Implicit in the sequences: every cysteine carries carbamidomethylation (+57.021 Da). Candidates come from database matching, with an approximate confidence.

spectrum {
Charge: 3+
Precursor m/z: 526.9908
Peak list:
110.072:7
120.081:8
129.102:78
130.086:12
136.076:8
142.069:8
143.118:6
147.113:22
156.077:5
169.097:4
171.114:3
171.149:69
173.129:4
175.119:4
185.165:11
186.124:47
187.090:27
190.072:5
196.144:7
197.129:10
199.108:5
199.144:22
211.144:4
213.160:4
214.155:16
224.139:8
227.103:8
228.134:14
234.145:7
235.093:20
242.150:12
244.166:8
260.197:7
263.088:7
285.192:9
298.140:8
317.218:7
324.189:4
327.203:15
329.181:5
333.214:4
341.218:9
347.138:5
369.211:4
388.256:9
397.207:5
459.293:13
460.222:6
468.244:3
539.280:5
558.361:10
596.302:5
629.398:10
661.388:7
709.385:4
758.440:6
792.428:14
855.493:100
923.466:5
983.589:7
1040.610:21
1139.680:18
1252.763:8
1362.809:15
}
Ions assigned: 129.102 is y1-H2O, 130.086 is y1-NH3, 143.118 is internal-AV-CO, 147.113 is y1, 171.114 is internal-AV, 171.149 is a2, 185.165 is internal-LV-CO, 186.124 is internal-GK, 199.108 is internal-PE-CO, 199.144 is b2, 213.160 is internal-LV, 214.155 is internal-QL-CO, 227.103 is internal-PE, 228.134 is internal-VQ, 242.150 is internal-QL, 260.197 is y2, 285.192 is internal-VGK, 298.140 is internal-PEA, 317.218 is y3, 327.203 is b3, 341.218 is internal-VQL, 388.256 is y4, 397.207 is internal-PEAV, 459.293 is y5, 468.244 is internal-PEAVA, 539.280 is internal-PEAVAA, 558.361 is y6, 629.398 is y7, 758.440 is y8, 855.493 is y9, 983.589 is y10, 1040.610 is y11, 1139.680 is y12, 1252.763 is y13, 1362.809 is y14-H2O
Proposed peptide: VVQLVGKPEAVAAGIK (99%)
Calculated mass: 1577.9505 Da | Precursor mass error: +0.1 ppm | Explained intensity: 74% | Backbone bonds with an ion: 14 of 15 | Precursor neutral mass: 1577.951 Da | Order taken from the database: none

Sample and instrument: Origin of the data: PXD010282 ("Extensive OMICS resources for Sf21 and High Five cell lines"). Organisms in this study: Spodoptera frugiperda and Trichoplusia ni. Experimental condition: strain: Sf21; material: cells; extract: tryptic peptides, high pH reversed-phase prefractionated; method: MaxQuant Andromeda peak list, HCD FTMS. Proteins were proteolysed with trypsin. Peaks come from MaxQuant's processed lists, in which most multiply charged fragments are given as 1+.